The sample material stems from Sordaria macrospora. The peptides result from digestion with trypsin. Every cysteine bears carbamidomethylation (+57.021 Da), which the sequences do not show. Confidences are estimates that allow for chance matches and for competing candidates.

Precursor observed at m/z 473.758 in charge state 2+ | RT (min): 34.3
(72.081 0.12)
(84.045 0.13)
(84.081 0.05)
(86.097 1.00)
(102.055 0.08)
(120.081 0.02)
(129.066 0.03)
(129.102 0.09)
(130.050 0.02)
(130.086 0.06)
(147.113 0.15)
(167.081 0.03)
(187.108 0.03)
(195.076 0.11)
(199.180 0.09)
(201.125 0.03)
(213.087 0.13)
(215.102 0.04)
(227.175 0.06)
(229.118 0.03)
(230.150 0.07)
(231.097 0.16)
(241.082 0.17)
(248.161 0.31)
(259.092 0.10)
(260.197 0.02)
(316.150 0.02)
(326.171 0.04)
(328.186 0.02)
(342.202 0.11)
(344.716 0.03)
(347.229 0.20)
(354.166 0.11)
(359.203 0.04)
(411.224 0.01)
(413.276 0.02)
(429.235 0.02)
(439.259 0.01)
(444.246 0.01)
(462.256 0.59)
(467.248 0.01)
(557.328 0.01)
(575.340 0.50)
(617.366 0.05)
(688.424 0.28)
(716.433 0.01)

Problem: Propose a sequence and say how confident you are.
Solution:
* EELLDVTK	0.99

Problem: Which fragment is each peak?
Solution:
- 72.081: Imm-V
- 84.045: Imm-E-H2O
- 84.081: Imm-K-NH3
- 86.097: Imm-L/I
- 102.055: a1+
- 129.102: y1-H2O+
- 130.086: y1-NH3+
- 147.113: y1+
- 187.108: int. DV-CO
- 199.180: int. LL-CO
- 201.125: int. VT
- 215.102: int. DV
- 227.175: int. LL
- 229.118: int. LD
- 230.150: y2-H2O+
- 231.097: a2+
- 241.082: b2-H2O+
- 248.161: y2+
- 259.092: b2+
- 316.150: int. DVT
- 328.186: int. LDV
- 342.202: int. LLD
- 344.716: y6++
- 347.229: y3+
- 354.166: b3-H2O+
- 429.235: int. LDVT
- 444.246: y4-H2O+
- 462.256: y4+
- 467.248: b4-H2O+
- 557.328: y5-H2O+
- 575.340: y5+
- 688.424: y6+